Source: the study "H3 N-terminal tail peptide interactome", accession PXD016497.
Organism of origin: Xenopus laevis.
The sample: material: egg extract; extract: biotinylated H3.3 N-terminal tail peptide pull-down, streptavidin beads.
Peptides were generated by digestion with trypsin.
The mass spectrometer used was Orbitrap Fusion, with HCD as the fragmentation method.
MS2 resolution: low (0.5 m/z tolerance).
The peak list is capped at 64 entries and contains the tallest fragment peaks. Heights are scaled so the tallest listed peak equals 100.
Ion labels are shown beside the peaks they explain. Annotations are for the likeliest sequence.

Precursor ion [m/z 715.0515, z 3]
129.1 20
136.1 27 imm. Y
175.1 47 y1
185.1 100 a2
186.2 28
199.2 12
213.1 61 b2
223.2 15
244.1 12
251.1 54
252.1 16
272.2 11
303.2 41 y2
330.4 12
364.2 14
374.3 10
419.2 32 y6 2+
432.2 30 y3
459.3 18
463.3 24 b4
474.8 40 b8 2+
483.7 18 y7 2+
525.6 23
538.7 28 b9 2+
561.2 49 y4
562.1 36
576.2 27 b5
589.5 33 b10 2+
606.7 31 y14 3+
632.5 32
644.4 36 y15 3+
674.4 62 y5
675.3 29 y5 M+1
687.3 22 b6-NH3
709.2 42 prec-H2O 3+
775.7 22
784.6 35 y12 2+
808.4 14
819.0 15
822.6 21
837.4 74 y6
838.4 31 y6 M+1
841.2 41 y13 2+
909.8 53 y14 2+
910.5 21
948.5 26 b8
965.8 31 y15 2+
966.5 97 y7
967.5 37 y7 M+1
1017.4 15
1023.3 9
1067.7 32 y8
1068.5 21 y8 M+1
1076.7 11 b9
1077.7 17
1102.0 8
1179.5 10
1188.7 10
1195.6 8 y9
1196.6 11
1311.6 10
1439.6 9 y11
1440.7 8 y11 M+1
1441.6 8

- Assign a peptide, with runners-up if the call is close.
  VILHLKEDQTEYLEEKR - confident, 99%

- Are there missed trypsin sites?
  2, C-terminal to K6 and K16.

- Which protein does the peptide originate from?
  Heat shock cognate protein HSP 90-beta (hsp90ab1, Q6AZV1), residues 181 to 197 (other genes whose proteins hold it: 3).

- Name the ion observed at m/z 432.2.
  m/z 432.2 represents y3, namely the last 3 residues (EKR), charge 1+.

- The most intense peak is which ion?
  The peak at m/z 185.1 is a2: the first 2 residues (VI), charge 1+, minus CO.